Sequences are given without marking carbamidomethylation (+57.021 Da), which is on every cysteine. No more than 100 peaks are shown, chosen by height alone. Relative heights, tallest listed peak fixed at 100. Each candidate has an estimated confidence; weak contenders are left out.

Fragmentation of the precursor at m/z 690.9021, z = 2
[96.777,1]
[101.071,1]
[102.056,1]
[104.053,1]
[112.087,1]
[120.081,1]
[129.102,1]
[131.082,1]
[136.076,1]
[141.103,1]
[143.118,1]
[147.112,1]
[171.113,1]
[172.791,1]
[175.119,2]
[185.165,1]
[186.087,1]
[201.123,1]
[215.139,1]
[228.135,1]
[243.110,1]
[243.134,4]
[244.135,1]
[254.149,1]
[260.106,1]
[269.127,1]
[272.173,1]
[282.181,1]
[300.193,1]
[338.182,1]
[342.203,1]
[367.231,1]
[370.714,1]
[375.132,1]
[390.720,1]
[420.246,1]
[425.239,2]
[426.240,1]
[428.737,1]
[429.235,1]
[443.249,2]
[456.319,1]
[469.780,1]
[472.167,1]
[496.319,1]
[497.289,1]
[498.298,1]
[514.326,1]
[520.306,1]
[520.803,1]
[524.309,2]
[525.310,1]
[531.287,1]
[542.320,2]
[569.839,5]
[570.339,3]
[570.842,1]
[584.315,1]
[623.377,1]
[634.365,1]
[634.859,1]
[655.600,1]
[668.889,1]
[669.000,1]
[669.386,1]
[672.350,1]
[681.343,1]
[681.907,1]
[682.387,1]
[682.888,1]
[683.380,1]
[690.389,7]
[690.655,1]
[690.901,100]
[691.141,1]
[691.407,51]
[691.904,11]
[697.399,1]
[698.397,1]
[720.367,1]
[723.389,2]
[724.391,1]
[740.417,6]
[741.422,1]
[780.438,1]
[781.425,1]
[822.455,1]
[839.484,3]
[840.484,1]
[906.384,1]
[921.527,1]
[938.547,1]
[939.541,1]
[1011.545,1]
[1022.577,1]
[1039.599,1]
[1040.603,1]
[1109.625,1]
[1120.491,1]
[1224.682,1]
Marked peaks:
175.119	y1
272.173	y2
740.417	y6
370.714	y6 2+
420.246	y7 2+
938.547	y8
469.780	y8 2+
1039.599	y9
520.306	y9 2+
569.839	y10 2+
634.365	y11 2+
243.134	b2
342.203	b3
443.249	b4
542.320	b5
839.484	b8
1109.625	b10
723.389	y6-NH3
822.455	y7-NH3
921.527	y8-NH3
1022.577	y9-NH3
425.239	b4-H2O
524.309	b5-H2O
623.377	b6-H2O
215.139	a2
514.326	a5
682.387	precursor-NH3 2+
690.901	precursor 2+
201.123	int VT
282.181	int VTV-H2O
300.193	int VTV
429.235	int EVTV
102.056	imm(E)
112.087	imm(R-NH3)
244.135	b2 iso1
426.240	b4-H2O iso1
520.803	y9 2+ iso1
525.310	b5-H2O iso1
570.339	y10 2+ iso1
570.842	y10 2+ iso2
682.888	precursor-NH3 2+ iso1
691.407	precursor 2+ iso1
691.904	precursor 2+ iso2
724.391	y6-NH3 iso1
741.422	y6 iso1
840.484	b8 iso1
1040.603	y9 iso1
Candidates:
#1 LEVTVVPTNRPR: firm
PTMs: none
Formula: C60H105N19O18
Calculated mass: 1379.7885 Da
Error: +0.8 ppm
Explained intensity: 87%
Cleavages seen: 9 of 11
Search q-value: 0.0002
Residues whose order the peaks leave open: P7-T8, N9-R10

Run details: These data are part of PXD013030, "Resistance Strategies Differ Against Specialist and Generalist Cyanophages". The peptides come from proteins digested with trypsin. Instrument: Q Exactive, HCD.